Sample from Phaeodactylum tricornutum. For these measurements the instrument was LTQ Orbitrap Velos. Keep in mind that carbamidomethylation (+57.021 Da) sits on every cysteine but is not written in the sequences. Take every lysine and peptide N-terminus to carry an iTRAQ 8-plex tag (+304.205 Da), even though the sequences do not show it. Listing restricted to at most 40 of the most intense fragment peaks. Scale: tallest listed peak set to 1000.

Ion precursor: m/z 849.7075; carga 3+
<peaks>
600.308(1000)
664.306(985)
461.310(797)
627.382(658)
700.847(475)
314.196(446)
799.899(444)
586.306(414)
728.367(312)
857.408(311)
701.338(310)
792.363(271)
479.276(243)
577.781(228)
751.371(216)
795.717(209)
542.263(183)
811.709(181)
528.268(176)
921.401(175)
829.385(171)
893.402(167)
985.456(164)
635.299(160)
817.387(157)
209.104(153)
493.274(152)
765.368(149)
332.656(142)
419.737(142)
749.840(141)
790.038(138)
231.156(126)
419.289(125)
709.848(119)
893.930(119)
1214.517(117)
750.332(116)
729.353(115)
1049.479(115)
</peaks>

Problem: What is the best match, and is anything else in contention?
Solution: RPS(ph)PNFADNDQEQPSAM(ox)SR
ID confidence: strong

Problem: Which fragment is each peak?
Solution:
231.156 b1 2+
314.196 b3-H3PO4 2+
332.656 y6 2+
419.737 b5-H3PO4 2+
461.310 b1
493.274 b6-H3PO4 2+
542.263 b6 2+
577.781 b7 2+
586.306 b8-H3PO4 2+
600.308 y6-CH4SO
627.382 b3-H3PO4
635.299 b8 2+
664.306 y6
700.847 b10-H3PO4 2+
701.338 b10-H3PO4 2+ 13C
728.367 y7-CH4SO
749.840 b10 2+
750.332 b10 2+ 13C
792.363 y7
829.385 b12-H3PO4 2+
857.408 y8-CH4SO
921.401 y8
985.456 b15-H3PO4 2+
1049.479 y9
1214.517 y11-CH4SO